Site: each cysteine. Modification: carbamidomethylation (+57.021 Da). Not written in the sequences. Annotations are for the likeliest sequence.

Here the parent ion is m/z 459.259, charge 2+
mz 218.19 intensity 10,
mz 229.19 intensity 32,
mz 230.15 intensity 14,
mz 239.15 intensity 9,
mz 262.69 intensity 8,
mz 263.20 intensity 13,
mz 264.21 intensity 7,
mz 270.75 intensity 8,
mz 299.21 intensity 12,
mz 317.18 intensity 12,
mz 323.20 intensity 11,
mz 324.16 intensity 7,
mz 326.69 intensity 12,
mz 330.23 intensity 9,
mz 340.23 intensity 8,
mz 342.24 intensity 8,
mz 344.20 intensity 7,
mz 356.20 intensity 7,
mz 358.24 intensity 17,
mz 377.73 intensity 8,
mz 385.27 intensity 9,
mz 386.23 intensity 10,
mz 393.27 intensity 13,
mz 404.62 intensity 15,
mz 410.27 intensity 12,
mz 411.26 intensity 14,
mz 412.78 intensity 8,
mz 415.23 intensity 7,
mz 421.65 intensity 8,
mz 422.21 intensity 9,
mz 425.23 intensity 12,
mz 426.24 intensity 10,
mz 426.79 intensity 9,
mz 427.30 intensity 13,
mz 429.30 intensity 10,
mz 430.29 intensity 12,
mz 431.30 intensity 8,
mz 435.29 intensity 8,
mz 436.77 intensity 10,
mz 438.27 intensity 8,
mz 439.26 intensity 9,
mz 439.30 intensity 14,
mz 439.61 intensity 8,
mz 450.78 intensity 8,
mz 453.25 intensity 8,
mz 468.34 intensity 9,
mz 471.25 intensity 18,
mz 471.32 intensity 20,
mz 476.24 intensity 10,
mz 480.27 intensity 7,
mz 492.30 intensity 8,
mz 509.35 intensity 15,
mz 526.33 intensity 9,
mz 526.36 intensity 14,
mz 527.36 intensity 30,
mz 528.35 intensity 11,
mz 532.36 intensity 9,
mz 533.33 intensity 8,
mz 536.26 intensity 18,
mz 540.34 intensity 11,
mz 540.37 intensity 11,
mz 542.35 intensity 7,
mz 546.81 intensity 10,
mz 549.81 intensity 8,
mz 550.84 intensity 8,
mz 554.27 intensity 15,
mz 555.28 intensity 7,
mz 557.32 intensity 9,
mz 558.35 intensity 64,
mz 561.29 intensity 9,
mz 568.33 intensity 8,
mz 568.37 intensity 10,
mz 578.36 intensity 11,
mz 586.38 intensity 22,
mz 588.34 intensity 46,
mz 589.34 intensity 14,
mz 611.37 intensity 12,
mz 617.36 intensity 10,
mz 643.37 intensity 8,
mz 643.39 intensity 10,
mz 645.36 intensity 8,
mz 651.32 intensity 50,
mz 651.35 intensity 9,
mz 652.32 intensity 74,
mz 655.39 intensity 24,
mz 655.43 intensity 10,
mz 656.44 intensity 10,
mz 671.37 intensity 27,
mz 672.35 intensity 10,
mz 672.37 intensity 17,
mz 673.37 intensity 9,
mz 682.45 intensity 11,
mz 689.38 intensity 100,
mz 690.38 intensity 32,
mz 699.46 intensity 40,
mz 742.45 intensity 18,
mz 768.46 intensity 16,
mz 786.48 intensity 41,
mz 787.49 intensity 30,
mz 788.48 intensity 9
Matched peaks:
y2 229.19
y3 330.23
y5 586.38
b5 588.34
b5 M+1 589.34
b6-H2O 671.37
b6 689.38
b6 M+1 690.38
y6 699.46
b7-H2O or y7-H2O 768.46
y7 786.48
Best candidate: MSLKQTPL
Probability: 99%
Alternatives: none found
Modifications: none; Bond coverage: 5 of 7

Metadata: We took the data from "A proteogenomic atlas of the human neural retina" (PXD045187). The sample under study is from Homo sapiens. Retina homogenised, reduced/alkylated, in-solution digestion with trypsin, chymotrypsin or LysC+AspN; Evosep One C18 (30 samples/day), timsTOF Pro 2, positive mode dda-PASEF. Experimental condition: material: neural retina; clinical group: healthy (no visual impairment). The digesting enzyme was chymotrypsin. MS used: timsTOF Pro 2. Fragment m/z values are accurate only to about 0.5.